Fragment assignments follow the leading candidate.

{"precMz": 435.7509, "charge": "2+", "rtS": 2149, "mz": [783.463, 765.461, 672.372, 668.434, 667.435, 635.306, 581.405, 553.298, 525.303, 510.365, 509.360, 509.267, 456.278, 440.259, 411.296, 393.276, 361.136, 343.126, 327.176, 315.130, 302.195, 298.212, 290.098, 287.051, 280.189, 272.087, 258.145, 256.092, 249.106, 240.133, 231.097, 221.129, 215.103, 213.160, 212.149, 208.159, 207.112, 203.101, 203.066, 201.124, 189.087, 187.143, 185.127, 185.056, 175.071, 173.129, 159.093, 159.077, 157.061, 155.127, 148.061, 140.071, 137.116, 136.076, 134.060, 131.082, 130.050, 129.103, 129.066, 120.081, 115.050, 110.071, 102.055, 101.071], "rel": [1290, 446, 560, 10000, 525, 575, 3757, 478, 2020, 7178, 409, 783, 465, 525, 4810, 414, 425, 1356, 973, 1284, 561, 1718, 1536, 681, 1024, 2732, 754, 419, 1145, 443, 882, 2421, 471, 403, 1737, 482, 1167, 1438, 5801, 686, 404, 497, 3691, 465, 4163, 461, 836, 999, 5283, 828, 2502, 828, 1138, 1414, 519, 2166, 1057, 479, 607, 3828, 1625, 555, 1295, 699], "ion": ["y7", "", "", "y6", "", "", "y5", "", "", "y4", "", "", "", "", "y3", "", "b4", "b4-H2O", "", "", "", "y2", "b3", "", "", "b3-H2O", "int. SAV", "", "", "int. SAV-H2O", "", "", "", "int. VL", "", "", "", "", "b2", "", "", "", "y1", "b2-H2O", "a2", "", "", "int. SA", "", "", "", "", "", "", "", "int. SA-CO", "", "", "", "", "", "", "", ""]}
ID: SDSAVLLR[Label:13C(6)15N(4)] (99%)
Mods: a heavy SILAC label on R8
Elemental formula: C30[13C]6H65N7[15N]4O13
Matched intensity: 53%
Cleavages seen: 7 of 7
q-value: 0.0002
Taxon: Homo sapiens
Observed mass: 869.487 Da

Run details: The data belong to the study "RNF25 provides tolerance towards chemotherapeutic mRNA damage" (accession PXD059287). The sample was taken from Homo sapiens. Sample details: strain: HAP1; material: cells; dose: 5 µM; time: 4 hours; extract: diGly (ubiquitin remnant) peptide enrichment. Proteolysis was carried out with trypsin. Fragmentation: HCD; instrument: Q Exactive Plus.